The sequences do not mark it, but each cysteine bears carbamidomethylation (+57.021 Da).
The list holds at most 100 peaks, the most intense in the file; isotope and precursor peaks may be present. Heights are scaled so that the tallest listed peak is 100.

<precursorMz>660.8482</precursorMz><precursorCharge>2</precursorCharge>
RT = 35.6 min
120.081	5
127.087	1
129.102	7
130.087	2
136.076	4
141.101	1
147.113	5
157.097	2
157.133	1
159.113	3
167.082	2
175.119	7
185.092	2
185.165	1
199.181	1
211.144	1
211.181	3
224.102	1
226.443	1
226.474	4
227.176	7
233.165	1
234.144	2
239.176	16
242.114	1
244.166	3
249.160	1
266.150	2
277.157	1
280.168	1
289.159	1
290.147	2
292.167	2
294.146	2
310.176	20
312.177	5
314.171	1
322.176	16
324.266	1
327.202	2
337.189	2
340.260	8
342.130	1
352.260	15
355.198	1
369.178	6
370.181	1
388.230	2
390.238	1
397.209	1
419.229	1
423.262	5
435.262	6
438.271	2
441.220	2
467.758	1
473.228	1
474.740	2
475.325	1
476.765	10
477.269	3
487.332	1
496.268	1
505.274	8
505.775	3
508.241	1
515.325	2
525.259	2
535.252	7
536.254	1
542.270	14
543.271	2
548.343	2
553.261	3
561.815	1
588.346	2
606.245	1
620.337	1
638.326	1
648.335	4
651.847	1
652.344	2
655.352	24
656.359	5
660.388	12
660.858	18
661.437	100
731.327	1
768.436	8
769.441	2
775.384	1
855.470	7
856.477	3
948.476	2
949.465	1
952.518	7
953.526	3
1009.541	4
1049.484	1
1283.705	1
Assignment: [Gln->pyro-Glu]-QSLGPSIITEHR 99%
Mods: cyclisation to pyroglutamate on the N-terminus
Chemical formula: C57H93N17O19
Calculated monoisotopic mass: 1319.6834 Da
Precursor error: -1.1 ppm
Observed mass: 1319.682 Da
Order not fixed by the main ion series: Q1-S2
Annotated peaks: 175.119: y1 | 224.102: GPS-H2O internal | 242.114: GPS internal | 294.146: b3-H2O | 312.177: y2 | 355.198: SLGP internal | 369.178: b4 | 370.181: b4 iso1 | 419.229: y7-H2O^2 | 441.220: y3 | 467.758: y8-H2O^2 | 476.765: y8^2 | 477.269: y8^2 iso1 | 496.268: y9-H2O^2 | 505.274: y9^2 | 505.775: y9^2 iso1 | 535.252: b6-H2O | 536.254: b6-H2O iso1 | 542.270: y4 | 543.271: y4 iso1 | 553.261: b6 | 561.815: y10^2 | 638.326: y5-NH3 | 648.335: b7-H2O | 651.847: precursor-H2O^2 | 652.344: precursor-H2O^2 iso1 | 655.352: y5 | 656.359: y5 iso1 | 768.436: y6 | 769.441: y6 iso1 | 855.470: y7 | 856.477: y7 iso1 | 952.518: y8 | 953.526: y8 iso1 | 1009.541: y9

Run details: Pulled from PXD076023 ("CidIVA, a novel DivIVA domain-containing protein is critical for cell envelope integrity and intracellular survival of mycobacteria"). Sample details: organism: Mycobacterium smegmatis; material: cell lysate immunoprecipitate; treatment: anti-FLAG pull-down; time: 12 h growth. Digested with trypsin. Instrument = orbitrap; fragmentation = HCD.